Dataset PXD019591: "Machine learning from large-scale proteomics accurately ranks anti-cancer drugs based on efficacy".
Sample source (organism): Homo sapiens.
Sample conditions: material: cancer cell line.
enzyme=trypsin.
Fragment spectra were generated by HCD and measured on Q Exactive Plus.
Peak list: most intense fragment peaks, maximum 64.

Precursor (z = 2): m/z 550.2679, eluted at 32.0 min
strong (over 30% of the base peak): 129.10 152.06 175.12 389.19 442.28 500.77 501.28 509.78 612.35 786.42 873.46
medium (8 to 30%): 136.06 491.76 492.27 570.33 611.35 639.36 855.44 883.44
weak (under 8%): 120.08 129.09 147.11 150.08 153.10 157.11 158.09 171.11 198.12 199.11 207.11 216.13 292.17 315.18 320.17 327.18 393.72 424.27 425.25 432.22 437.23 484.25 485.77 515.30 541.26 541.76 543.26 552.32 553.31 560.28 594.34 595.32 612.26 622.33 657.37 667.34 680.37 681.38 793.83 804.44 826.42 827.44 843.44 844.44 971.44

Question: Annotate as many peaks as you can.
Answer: y1 175.12 | y4 442.28 | y5 570.33 | y8 971.44 | b2 216.13 | y1-H2O 157.11 | y1-NH3 158.09 | y4-H2O 424.27 | y4-NH3 425.25 | y5-NH3 553.31 | y6-H3PO4 639.36 | y7-H3PO4 786.42 | y7-H3PO4++ 393.72 | y8-H3PO4 873.46 | y8-H3PO4++ 437.23 | b2-H2O 198.12 | b2-NH3 199.11 | b4-H3PO4 432.22 | b5-H3PO4 560.28 | b8-H3PO4 827.44 | prec-H3PO4++ 501.28 | prec-H2O++ 541.26 | prec-NH3++ 541.76 | GL internal 171.11 | Imm-F 120.08

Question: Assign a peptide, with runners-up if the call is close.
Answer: KSFS(ph)QPGLR (confidence 99%)